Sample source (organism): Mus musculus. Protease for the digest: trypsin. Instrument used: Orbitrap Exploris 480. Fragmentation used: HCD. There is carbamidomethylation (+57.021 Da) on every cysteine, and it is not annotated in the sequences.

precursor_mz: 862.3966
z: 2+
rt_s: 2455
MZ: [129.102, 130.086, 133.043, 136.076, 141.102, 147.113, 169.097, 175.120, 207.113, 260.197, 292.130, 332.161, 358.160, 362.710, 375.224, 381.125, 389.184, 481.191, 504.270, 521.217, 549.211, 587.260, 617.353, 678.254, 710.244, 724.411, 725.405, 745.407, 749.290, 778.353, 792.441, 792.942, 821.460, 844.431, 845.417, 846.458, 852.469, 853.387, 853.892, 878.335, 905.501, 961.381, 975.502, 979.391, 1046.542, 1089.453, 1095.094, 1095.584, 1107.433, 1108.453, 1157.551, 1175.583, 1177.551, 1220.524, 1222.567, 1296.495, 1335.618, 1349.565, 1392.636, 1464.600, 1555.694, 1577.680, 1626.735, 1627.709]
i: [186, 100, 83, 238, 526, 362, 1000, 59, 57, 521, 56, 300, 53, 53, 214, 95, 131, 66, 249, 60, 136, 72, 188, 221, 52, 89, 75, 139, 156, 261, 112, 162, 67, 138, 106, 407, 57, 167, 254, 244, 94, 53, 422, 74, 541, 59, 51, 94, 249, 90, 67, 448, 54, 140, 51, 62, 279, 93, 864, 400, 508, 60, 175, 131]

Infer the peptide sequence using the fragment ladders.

The precursor m/z of 862.3966 at charge 2+ translates to a neutral mass of 1722.779 Da.

Reading from the C-terminal end, the y series starts at water plus a proton (19.018):
y1 147.113: +128.095 = K
y2 260.197: +113.084 = L/I
y3 375.224: +115.027 = D
y4 504.270: +129.046 = E
y5 617.353: +113.083 = L/I
y6 745.407: +128.054 = Q
y7 846.458: +101.051 = T
y8 975.502: +129.044 = E
y9 1046.542: +71.040 = A
y10 1175.583: +129.041 = E
y11 1335.618: +160.035 = C(+57.02)
y12 1392.636: +57.018 = G
y13 1555.694: +163.058 = Y
y14 1626.735: +71.041 = A
Beyond the last y ion, up to the whole peptide (MH+): 97.05 = P

b ions read from the N-terminal end; the starting point is a proton (1.007):
b2 169.097: +168.090 = perhaps A + P (order unknown)
b3 332.161: +163.064 = Y
b4 389.184: +57.023 = G
b5 549.211: +160.027 = C(+57.02)
b6 678.254: +129.043 = E
b7 749.290: +71.036 = A
b8 878.335: +129.045 = E
b9 979.391: +101.056 = T
b10 1107.433: +128.042 = Q
b11 1220.524: +113.091 = L/I
b12 1349.565: +129.041 = E
b13 1464.600: +115.035 = D
b14 1577.680: +113.080 = L/I
MH+ - H2O - last b ion: 128.10 = K

The spectrum matches PAYGCEAETQIEDIK, whose calculated mass is 1722.777 Da. The mass differences alone cannot distinguish L from I.

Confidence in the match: very high
Fragment matches: 147.113 y1+; 260.197 y2+; 375.224 y3+; 504.270 y4+; 617.353 y5+; 745.407 y6+; 846.458 y7+; 975.502 y8+; 1046.542 y9+; 1175.583 y10+; 1335.618 y11+; 1392.636 y12+; 1555.694 y13+; 778.353 y13++; 1626.735 y14+; 169.097 b2+; 332.161 b3+; 389.184 b4+; 549.211 b5+; 678.254 b6+; 749.290 b7+; 878.335 b8+; 979.391 b9+; 1107.433 b10+; 1220.524 b11+; 1349.565 b12+; 1464.600 b13+; 1577.680 b14+; 129.102 y1-H2O+; 130.086 y1-NH3+; 961.381 b9-H2O+; 141.102 a2+; 521.217 a5+; 853.387 precursor-H2O++; 853.892 precursor-NH3++; 292.130 int AYG; 358.160 int IED; 381.125 int YGC; 133.043 immonium C(cam); 136.076 immonium Y